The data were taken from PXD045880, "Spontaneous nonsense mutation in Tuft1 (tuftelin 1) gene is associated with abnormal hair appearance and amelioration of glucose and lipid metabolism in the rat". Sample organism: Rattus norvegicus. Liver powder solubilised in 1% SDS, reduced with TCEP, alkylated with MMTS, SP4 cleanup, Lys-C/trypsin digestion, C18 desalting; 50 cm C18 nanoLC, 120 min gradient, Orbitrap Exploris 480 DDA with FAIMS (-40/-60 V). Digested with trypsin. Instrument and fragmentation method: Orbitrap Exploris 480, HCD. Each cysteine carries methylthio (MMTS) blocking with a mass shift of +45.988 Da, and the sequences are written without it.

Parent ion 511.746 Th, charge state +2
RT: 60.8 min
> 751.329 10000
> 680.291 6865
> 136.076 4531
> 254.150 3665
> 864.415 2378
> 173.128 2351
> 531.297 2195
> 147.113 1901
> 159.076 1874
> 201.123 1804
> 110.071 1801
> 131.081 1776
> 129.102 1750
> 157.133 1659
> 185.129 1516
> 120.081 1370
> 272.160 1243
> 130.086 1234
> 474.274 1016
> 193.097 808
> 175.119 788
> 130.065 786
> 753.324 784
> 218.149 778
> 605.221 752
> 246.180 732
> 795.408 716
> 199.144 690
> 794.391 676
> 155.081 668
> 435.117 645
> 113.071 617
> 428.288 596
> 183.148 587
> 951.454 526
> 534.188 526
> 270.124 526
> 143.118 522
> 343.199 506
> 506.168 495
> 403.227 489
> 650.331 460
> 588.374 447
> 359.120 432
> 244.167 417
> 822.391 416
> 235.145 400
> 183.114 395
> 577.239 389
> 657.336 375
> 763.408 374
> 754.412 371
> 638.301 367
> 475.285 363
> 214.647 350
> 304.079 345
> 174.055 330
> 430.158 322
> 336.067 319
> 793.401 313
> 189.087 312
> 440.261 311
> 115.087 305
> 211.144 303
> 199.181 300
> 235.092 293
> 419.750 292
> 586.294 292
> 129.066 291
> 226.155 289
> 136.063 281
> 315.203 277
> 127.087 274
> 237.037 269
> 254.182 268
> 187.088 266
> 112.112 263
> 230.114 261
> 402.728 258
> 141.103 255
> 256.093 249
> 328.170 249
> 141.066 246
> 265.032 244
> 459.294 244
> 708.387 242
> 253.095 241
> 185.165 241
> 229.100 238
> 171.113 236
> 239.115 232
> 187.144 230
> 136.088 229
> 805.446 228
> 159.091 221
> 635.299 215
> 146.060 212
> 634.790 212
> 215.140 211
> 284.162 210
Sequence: ASLACGPMVK
P(correct): 99%
Elemental formula: C42H75N11O12S3 | Explained intensity: 59% | Bonds covered: 8 of 9 | Measured neutral mass: 1021.477 Da | Stretches of unproven order: P7-M8
Annotation: 147.113 y1; 246.180 y2; 474.274 y4; 531.297 y5; 680.291 y6; 751.329 y7; 864.415 y8; 951.454 y9; 159.076 b2; 272.160 b3; 343.199 b4; 129.102 y1-H2O; 130.086 y1-NH3; 141.066 b2-H2O; 254.150 b3-H2O; 131.081 a2; 244.167 a3; 315.203 a4; 127.087 internal GP-CO; 155.081 internal GP; 157.133 internal LA-CO; 173.128 internal SL-CO; 183.114 internal SL-H2O; 185.129 internal LA; 201.123 internal SL; 229.100 internal PM; 304.079 internal CGP; 328.170 internal PMV; 435.117 internal CGPM